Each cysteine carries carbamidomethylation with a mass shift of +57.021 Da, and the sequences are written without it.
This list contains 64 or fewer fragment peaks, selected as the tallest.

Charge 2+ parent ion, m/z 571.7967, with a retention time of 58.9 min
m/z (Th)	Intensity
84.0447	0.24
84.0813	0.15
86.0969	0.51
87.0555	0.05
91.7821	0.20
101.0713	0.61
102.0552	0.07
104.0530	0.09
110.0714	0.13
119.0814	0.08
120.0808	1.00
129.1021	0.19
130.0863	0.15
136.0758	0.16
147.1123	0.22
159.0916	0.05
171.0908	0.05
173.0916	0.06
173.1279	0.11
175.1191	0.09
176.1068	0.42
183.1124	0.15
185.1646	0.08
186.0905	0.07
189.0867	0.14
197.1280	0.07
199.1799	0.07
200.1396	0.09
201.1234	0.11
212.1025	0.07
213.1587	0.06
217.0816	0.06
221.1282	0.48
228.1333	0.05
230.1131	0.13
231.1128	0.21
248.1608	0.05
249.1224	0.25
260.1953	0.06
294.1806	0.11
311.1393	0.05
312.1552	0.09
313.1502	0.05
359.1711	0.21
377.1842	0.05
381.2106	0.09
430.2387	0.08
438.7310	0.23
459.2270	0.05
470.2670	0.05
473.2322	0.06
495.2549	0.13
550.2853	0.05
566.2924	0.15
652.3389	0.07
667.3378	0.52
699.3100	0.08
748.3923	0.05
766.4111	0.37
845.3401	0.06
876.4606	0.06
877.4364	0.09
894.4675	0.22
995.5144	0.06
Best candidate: FTQVTANSFK
Reliability: 0.99
Next best: n/a
Modifications: none
Calculated monoisotopic mass: 1141.5768 Da
Precursor mass error: +1.8 ppm
Explained intensity: 68%
Bonds covered: 9 of 9
Precursor neutral mass: 1141.579 Da
Order not fixed by the main ion series: none
Peak annotations: 84.0447 immonium Q-NH3 | 84.0813 immonium K-NH3 | 87.0555 immonium N | 101.0713 immonium Q | 120.0808 immonium F | 129.1021 y1-H2O | 130.0863 y1-NH3 | 147.1123 y1 | 173.0916 int(TA) | 173.1279 int(VT-CO) | 183.1124 int(VT-H2O) | 200.1396 int(QV-CO) | 201.1234 int(VT) | 212.1025 int(TQ-H2O) | 221.1282 a2 | 228.1333 int(QV) | 230.1131 int(TQ) | 231.1128 b2-H2O | 249.1224 b2 | 294.1806 y2 | 359.1711 b3-H2O | 377.1842 b3 | 381.2106 y3 | 438.7310 y8-H2O++ | 459.2270 b4-NH3 | 495.2549 y4 | 566.2924 y5 | 667.3378 y6 | 748.3923 y7-H2O | 766.4111 y7 | 876.4606 y8-H2O | 877.4364 y8-NH3 | 894.4675 y8 | 995.5144 y9

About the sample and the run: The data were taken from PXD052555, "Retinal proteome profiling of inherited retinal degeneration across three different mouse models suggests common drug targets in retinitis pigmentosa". Organism of origin: Mus musculus. Conditions of this sample: material: retina; genotype: Pde6b rd10 homozygous; health: retinitis pigmentosa model; time: postnatal day 38; setting: dark rearing to postnatal day 28, then cyclic light rearing for 9 days; sex: female. Protease: trypsin. Instrument used: Q Exactive. Fragmentation used: HCD.